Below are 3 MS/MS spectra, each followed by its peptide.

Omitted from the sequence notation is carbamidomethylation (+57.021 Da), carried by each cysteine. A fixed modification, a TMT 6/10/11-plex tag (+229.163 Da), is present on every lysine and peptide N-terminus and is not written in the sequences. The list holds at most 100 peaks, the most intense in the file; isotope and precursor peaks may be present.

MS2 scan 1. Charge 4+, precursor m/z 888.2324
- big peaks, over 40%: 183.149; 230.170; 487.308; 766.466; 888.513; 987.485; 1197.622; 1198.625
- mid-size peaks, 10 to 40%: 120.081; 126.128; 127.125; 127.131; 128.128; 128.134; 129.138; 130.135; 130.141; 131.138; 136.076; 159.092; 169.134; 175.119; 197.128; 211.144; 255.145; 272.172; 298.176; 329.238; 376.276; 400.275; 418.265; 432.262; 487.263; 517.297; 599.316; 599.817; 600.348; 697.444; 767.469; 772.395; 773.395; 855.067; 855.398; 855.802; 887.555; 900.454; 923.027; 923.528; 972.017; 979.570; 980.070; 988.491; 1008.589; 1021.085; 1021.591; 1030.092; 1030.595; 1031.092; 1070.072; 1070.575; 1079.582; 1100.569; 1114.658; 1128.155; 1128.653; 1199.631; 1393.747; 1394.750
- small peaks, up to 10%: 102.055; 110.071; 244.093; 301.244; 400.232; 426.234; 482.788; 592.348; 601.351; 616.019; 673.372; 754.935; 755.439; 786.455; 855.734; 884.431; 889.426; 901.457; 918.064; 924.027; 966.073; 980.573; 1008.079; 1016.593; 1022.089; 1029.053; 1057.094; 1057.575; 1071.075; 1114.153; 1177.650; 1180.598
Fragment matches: 175.119 is y1, 272.172 is y2, 400.232 is y3, 487.263 is y4, 600.348 is y5, 772.395 is y7, 900.454 is y8, 987.485 is y9, 1100.569 is y10, 1197.622 is y11, 599.316 is y11++, 1393.747 is y13, 329.238 is b1, 400.275 is b2, 487.308 is b3, 697.444 is b5, 972.017 is b17++, 255.145 is y2-NH3, 1180.598 is y11-NH3, 766.466 is b6-H3PO4, 754.935 is b13-H3PO4++, 923.027 is b17-H3PO4++, 979.570 is b18-H3PO4++, 1030.092 is b19-H3PO4++, 1070.072 is b19-H2O++, 1128.155 is b21-H3PO4++, 301.244 is a1, 169.134 is int(PV-CO), 183.149 is int(PL-CO), 197.128 is int(PV), 211.144 is int(PL), 298.176 is int(SPL), 426.234 is int(PLSQ), 230.170 is whole tag, 126.128 is tag reporter, 127.125 is tag reporter, 127.131 is tag reporter, 128.128 is tag reporter, 128.134 is tag reporter, 129.138 is tag reporter, 130.135 is tag reporter, 130.141 is tag reporter, 131.138 is tag reporter, 599.817 is y11++ iso1, 601.351 is y5 iso1, 755.439 is b13-H3PO4++ iso1, 767.469 is b6-H3PO4 iso1, 773.395 is y7 iso1, 901.457 is y8 iso1, 923.528 is b17-H3PO4++ iso1, 924.027 is b17-H3PO4++ iso2, 980.070 is b18-H3PO4++ iso1, 980.573 is b18-H3PO4++ iso2, 988.491 is y9 iso1, 1030.595 is b19-H3PO4++ iso1, 1031.092 is b19-H3PO4++ iso2, 1070.575 is b19-H2O++ iso1, 1071.075 is b19-H2O++ iso2, 1128.653 is b21-H3PO4++ iso1, 1198.625 is y11 iso1, 1199.631 is y11 iso2, 1394.750 is y13 iso1
Proposed sequence: VASPLS(+79.97)PTSLTSRPPAALTPVPLSQGDLSQPR, 98%
Calculated monoisotopic mass: 3548.8807 Da; Mass error: +5.6 ppm; Matched intensity: 75%

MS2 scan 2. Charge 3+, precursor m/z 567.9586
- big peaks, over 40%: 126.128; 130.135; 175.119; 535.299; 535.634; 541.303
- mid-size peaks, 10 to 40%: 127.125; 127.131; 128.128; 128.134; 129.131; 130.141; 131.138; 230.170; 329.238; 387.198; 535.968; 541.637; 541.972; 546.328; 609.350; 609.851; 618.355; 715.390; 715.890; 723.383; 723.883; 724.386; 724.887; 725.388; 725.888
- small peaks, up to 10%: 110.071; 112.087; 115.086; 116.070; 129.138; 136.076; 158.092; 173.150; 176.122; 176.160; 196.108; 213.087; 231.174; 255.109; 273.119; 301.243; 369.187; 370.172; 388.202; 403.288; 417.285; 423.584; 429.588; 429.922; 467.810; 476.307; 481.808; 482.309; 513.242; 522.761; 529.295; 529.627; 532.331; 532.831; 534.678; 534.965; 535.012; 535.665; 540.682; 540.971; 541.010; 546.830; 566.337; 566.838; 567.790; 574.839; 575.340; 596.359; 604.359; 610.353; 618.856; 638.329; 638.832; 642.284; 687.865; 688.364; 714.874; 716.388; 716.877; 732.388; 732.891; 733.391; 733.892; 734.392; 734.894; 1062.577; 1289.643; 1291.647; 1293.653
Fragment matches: 175.119 is y1, 387.198 is y3, 329.238 is b1, 476.307 is b2, 417.285 is b3++, 481.808 is b4++, 546.328 is b5++, 574.839 is b6++, 158.092 is y1-NH3, 273.119 is y2-NH3, 369.187 is y3-H2O, 370.172 is y3-NH3, 513.242 is y5-H3PO4, 642.284 is y6-H3PO4, 638.329 is y9-H3PO4++, 609.350 is b7-H3PO4++, 715.390 is b9-H3PO4++, 301.243 is a1, 535.299 is precursor-H3PO4+++, 213.087 is int(PD), 112.087 is R-NH3 immonium, 230.170 is whole tag, 126.128 is tag reporter, 127.125 is tag reporter, 127.131 is tag reporter, 128.128 is tag reporter, 128.134 is tag reporter, 129.131 is tag reporter, 129.138 is tag reporter, 130.135 is tag reporter, 130.141 is tag reporter, 131.138 is tag reporter, 176.122 is y1 iso1, 231.174 is whole tag iso1, 388.202 is y3 iso1, 482.309 is b4++ iso1, 535.634 is precursor-H3PO4+++ iso1, 535.968 is precursor-H3PO4+++ iso2, 546.830 is b5++ iso1, 575.340 is b6++ iso1, 609.851 is b7-H3PO4++ iso1, 610.353 is b7-H3PO4++ iso2, 638.832 is y9-H3PO4++ iso1, 715.890 is b9-H3PO4++ iso1, 716.388 is b9-H3PO4++ iso2
Proposed sequence: VFKEEGS(+79.97)PDR, 99%
Calculated monoisotopic mass: 1700.8540 Da; Mass error: -0.0 ppm; Matched intensity: 67%; Protein match: Golgin A3 (Golga3, D3ZLD5); Species: Rattus norvegicus

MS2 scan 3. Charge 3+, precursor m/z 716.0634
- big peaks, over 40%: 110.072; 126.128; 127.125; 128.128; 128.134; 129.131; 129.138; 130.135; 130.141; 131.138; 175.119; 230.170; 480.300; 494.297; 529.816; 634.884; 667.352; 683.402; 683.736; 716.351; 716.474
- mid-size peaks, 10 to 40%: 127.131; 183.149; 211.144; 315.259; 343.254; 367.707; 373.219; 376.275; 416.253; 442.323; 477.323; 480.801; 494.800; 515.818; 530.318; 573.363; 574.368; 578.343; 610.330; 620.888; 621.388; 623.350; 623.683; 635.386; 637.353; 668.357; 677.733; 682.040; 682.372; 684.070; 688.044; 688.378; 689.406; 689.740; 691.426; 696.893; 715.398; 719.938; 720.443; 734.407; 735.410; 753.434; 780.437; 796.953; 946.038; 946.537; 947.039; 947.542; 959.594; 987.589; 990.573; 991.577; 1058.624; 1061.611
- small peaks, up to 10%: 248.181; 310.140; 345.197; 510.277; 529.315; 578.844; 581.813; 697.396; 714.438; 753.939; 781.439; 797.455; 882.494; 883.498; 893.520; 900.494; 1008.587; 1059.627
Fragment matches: 175.119 is y1, 373.219 is y3, 345.197 is b1, 416.253 is b3++, 987.589 is b5, 494.297 is b5++, 1058.624 is b6, 529.816 is b6++, 578.343 is b7++, 634.884 is b8++, 691.426 is b9++, 719.938 is b10++, 610.330 is y6-H3PO4, 667.352 is y7-H3PO4, 780.437 is y8-H3PO4, 893.520 is y9-H3PO4, 990.573 is y10-H3PO4, 1061.611 is y11-H3PO4, 959.594 is a5, 683.402 is precursor-H3PO4+++, 183.149 is int(PL-CO), 211.144 is int(PL), 230.170 is whole tag, 126.128 is tag reporter, 127.125 is tag reporter, 127.131 is tag reporter, 128.128 is tag reporter, 128.134 is tag reporter, 129.131 is tag reporter, 129.138 is tag reporter, 130.135 is tag reporter, 130.141 is tag reporter, 131.138 is tag reporter, 494.800 is b5++ iso1, 530.318 is b6++ iso1, 578.844 is b7++ iso1, 635.386 is b8++ iso1, 668.357 is y7-H3PO4 iso1, 683.736 is precursor-H3PO4+++ iso1, 684.070 is precursor-H3PO4+++ iso2, 720.443 is b10++ iso1, 781.439 is y8-H3PO4 iso1, 991.577 is y10-H3PO4 iso1, 1059.627 is b6 iso1
Proposed sequence: DKEGVAPLLGPAS(+79.97)PTR, 99%
Calculated monoisotopic mass: 2145.1601 Da; Mass error: +3.9 ppm; Matched intensity: 63%; Protein match: Inositol-trisphosphate 3-kinase B (Itpkb, P42335); Species: Rattus norvegicus

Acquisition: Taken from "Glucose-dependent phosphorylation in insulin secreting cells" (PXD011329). Sample from Rattus norvegicus. The peptides result from digestion with trypsin. Spectra from LTQ Orbitrap Elite.